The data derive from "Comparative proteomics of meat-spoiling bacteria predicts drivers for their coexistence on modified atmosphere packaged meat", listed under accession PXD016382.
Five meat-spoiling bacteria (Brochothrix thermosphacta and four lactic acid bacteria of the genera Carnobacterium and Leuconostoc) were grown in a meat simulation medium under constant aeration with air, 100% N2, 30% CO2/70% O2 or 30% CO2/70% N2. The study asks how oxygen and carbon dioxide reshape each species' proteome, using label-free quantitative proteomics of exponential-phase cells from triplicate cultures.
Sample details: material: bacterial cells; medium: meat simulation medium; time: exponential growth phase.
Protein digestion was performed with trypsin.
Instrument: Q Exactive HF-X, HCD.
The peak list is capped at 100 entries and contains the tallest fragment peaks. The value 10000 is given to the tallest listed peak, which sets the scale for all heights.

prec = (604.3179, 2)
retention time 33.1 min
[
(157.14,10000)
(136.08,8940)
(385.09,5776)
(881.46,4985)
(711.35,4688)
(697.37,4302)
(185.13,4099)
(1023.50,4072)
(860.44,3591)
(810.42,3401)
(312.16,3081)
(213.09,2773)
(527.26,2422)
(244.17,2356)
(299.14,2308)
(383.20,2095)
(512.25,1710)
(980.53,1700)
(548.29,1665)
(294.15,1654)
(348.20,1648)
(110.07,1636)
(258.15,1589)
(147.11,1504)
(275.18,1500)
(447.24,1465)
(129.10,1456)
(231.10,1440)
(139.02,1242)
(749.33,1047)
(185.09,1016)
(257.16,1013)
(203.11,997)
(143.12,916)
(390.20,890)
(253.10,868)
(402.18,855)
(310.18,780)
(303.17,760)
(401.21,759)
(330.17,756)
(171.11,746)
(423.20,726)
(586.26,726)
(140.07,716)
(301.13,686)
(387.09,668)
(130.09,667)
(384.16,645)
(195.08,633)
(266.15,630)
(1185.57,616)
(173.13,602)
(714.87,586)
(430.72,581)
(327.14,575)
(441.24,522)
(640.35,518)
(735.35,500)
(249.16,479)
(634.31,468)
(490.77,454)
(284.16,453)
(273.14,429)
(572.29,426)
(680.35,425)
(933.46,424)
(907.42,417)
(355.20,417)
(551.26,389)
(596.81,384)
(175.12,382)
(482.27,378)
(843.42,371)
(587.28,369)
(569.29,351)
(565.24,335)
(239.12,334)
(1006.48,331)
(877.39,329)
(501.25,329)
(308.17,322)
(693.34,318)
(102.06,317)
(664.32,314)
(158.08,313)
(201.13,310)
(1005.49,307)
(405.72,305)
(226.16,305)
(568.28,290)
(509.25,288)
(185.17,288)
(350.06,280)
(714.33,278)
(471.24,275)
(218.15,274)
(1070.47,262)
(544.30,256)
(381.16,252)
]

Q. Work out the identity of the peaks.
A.
  110.07 Imm-H
  129.10 y1-H2O
  130.09 y1-NH3
  136.08 Imm-Y
  143.12 int. GI-CO
  147.11 y1
  157.14 a2
  171.11 int. GI
  185.13 b2
  253.10 int. HD
  257.16 y2-H2O
  258.15 y2-NH3
  275.18 y2
  299.14 int. YY-CO
  308.17 int. GIH
  327.14 int. YY
  348.20 b3
  381.16 int. HDQ
  384.16 int. YYG
  390.20 y3
  423.20 int. GIHD
  430.72 y7²⁺
  471.24 int. YGIH
  509.25 y4-H2O
  512.25 y8²⁺
  527.26 y4
  568.28 b5
  640.35 y5
  680.35 y6-NH3
  697.37 y6
  860.44 y7
  933.46 b8
  1005.49 y8-H2O
  1006.48 y8-NH3
  1023.50 y8

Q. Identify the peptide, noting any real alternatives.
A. AIYYGIHDQK - confident, 99%

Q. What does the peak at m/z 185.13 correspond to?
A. m/z 185.13 is assigned as b2, that is, the first 2 residues (AI), charge 1+.

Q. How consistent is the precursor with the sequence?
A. Since the calculated m/z is 604.3089, the error works out to +14.8 ppm.